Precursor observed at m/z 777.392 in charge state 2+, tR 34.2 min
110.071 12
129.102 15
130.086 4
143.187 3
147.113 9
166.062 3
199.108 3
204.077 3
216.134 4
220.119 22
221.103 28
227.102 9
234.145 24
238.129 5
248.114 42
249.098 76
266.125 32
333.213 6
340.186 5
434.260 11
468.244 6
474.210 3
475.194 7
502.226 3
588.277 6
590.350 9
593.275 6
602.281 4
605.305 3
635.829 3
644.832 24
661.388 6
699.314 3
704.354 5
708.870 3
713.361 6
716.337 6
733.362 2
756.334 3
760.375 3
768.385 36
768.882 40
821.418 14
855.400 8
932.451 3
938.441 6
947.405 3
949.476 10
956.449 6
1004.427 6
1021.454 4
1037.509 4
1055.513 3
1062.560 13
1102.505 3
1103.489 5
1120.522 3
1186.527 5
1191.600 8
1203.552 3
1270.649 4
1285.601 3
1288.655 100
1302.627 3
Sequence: QHPELQC[+57.0215]AGVTVSK, 0.99
Formula: C65H108N20O22S
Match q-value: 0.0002
Neutral mass: 1552.769 Da
Peptide ends: one end was not made by the enzyme
Residues whose order the peaks leave open: none
Peak assignments: 1288.655 y12 | 249.098 b2-NH3 | 248.114 b2-H2O | 768.882 prec-NH3++ | 768.385 prec-H2O++ | 266.125 b2 | 234.145 y2 | 644.832 y12++ | 129.102 y1-H2O | 821.418 y8 | 1062.560 y10 | 110.071 immonium H | 434.260 y4 | 949.476 y9 | 147.113 y1 | 227.102 int(PE) | 590.350 y6 | 1191.600 y11 | 475.194 b4-NH3 | 588.277 b5-NH3 | 713.361 y13++ | 333.213 y3 | 1004.427 b9-NH3 | 716.337 b6-NH3 | 661.388 y7 | 468.244 int(PELQ) | 704.354 y13-H2O++ | 238.129 a2 | 1103.489 b10-NH3 | 340.186 int(PEL) | 1270.649 y12-H2O | 216.134 y2-H2O | 130.086 y1-NH3 | 1021.454 b9 | 602.281 b11-H2O++ | 699.314 int(PELQC[+57.0215]A) | 1302.627 b12-H2O | 932.451 y9-NH3 | 1102.505 b10-H2O | 1120.522 b10 | 947.405 b8-NH3 | 474.210 b4-H2O | 199.108 int(PE-CO) | 502.226 b9-H2O++ | 635.829 y12-H2O++ | 1203.552 b11-H2O | 605.305 b5 | 733.362 b6

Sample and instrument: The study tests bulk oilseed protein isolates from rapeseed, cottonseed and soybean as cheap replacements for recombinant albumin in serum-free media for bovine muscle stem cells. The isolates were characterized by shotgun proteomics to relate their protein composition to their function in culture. Sample details: organism: Glycine max; material: soybean protein isolate; extract: alkaline extraction, acid precipitation, soluble at pH 7.2, ultrafiltration 3 kDa. The protein sample was treated with trypsin for digestion. Instrument: Orbitrap Exploris 480, HCD.